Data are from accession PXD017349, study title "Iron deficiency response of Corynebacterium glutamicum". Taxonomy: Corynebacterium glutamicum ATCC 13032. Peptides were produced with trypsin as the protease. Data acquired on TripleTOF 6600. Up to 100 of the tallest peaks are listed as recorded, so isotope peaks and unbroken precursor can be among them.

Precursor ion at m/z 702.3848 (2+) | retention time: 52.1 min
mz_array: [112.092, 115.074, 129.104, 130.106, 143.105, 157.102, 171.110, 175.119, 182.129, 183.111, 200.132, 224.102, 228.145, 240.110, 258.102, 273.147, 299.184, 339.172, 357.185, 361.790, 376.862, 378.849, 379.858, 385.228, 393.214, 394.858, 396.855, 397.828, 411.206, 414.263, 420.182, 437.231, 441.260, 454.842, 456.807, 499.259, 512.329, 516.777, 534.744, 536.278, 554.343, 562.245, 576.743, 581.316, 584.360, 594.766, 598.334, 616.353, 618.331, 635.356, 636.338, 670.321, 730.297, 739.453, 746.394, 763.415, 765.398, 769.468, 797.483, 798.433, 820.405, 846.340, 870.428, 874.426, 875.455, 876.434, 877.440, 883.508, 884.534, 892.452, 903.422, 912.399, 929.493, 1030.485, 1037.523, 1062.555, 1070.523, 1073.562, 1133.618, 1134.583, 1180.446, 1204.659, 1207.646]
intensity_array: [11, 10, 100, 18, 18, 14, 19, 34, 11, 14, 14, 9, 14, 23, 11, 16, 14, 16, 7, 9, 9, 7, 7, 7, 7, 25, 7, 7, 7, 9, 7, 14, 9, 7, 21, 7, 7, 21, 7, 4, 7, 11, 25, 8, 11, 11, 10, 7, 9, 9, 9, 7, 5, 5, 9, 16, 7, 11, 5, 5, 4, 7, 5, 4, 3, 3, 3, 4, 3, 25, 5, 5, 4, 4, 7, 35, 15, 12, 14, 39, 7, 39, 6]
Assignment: AKAAGIEQVVFDR - 95%
Mods: none
Formula: C62H102N18O19
Calculated monoisotopic mass: 1402.7569 Da
Share of listed intensity explained: 20%
Source protein: Large ribosomal subunit protein uL18 (rplR, Q8NSX6)
Residues: 99-111
Residues whose order the peaks leave open: A1-A3, G5-I6, V10-D12
Labelled peaks: y1 at 175.119, y4 at 536.278, y5 at 635.356, y6 at 763.415, y7 at 892.452, y9 at 1062.555, y10 at 1133.618, b6 at 512.329, y3-NH3 at 420.182, y5-NH3 at 618.331, y6-NH3 at 746.394, y7-H2O at 874.426, b2-H2O at 182.129, b2-NH3 at 183.111